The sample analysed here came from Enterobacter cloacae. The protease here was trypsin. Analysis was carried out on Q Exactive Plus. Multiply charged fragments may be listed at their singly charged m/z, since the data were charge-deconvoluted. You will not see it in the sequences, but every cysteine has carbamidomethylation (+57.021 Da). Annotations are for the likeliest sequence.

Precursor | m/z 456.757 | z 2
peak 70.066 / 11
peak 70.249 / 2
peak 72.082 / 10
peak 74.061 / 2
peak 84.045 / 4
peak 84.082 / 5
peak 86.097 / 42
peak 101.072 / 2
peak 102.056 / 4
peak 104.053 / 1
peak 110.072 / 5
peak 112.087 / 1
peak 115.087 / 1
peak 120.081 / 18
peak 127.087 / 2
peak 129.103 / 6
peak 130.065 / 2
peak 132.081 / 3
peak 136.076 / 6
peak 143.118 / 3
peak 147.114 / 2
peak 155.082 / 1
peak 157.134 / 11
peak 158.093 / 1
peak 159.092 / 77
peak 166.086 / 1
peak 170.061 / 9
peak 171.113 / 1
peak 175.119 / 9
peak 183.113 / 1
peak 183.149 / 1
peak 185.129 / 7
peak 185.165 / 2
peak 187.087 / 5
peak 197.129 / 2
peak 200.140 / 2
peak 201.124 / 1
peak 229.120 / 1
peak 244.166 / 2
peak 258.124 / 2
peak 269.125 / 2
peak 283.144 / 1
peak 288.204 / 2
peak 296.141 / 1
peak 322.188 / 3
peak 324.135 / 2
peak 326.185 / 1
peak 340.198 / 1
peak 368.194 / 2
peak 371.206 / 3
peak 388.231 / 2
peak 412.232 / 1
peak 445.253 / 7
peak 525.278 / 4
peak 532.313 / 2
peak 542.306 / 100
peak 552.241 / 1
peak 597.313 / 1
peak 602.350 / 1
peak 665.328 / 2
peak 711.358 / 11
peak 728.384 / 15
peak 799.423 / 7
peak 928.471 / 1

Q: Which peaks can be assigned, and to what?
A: {"y1": 175.119, "y3": 388.231, "y4": 445.253, "y5": 542.306, "y6": 728.384, "y7": 799.423, "b2": 185.129, "b3": 371.206, "b5": 525.278, "y1-NH3": 158.093, "y6-NH3": 711.358, "a2": 157.134, "internal-PG-CO": 127.087, "internal-PG": 155.082, "internal-AW": 258.124, "internal-PGN": 269.125, "internal-PGNV": 368.194, "immonium P": 70.066, "immonium V": 72.082, "immonium L/I": 86.097, "immonium R-NH3": 112.087, "immonium W": 159.092}

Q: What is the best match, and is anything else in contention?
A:
#1 LAWPGNVR (very high)

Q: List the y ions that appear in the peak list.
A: y1, y3, y4, y5, y6 and y7.

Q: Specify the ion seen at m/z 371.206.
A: m/z 371.206 is assigned as b3, that is, the first 3 residues (LAW), charge 1+.

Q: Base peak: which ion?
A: m/z 542.306 is y5: the last 5 residues (PGNVR), charge 1+.

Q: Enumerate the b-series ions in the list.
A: b2, b3 and b5.